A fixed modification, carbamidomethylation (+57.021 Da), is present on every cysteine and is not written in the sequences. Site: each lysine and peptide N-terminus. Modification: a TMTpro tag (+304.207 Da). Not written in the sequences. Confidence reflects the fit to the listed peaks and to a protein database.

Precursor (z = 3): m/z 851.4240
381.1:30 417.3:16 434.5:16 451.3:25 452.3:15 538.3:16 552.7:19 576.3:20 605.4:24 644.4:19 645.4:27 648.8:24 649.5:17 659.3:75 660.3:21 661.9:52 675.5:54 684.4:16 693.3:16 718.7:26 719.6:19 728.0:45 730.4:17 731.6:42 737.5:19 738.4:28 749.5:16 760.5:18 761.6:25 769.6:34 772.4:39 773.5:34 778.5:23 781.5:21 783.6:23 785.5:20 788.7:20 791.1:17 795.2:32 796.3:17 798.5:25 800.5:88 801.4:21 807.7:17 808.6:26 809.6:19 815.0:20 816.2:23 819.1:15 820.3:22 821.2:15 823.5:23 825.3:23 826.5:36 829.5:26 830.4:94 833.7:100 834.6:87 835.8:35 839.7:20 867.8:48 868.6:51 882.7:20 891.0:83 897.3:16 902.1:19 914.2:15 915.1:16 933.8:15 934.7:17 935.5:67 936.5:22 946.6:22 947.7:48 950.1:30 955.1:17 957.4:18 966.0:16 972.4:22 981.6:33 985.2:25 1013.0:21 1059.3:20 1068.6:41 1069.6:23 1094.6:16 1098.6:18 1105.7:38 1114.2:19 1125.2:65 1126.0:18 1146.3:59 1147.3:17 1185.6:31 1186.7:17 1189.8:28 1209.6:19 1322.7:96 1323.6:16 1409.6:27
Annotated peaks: 417.3 y3; 576.3 b3; 648.8 b9++; 659.3 y5; 660.3 y5 isotope; 675.5 b10-H2O++; 684.4 b10++; 728.0 b11++; 772.4 y6; 800.5 b12-H2O++; 891.0 b13++; 935.5 y7; 936.5 y7 isotope; 947.7 b14++; 1068.6 b16++; 1094.6 b7; 1098.6 y8; 1125.2 b17++; 1185.6 y9; 1186.7 y9 isotope; 1189.8 b18++; 1209.6 b8
Possible sequences:
#1 AAEYQLNDSASYYLNQLER (90%)
Modifications: only the fixed ones | Formula: C106[13C]7H171N27[15N]2O38 | Calculated mass: 2551.2515 Da | Mass error: -0.5 ppm | Explained intensity: 29% | Cleavages seen: 12 of 18 | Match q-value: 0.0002 | Neutral mass: 2551.250 Da

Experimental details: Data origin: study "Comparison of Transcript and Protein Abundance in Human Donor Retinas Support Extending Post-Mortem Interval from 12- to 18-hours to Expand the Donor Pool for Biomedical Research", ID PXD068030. This one is from Homo sapiens. Sample conditions: material: retina (macular punch inferior to fovea); mixed in multiplex: post-mortem interval 12 h and 18 h, 7 donors; fraction: high pH fraction 24% acetonitrile. Digestion enzyme: trypsin. MS2 spectra: CID, acquired on Orbitrap Eclipse. Fragments were measured at unit resolution, so match them within 0.5 m/z.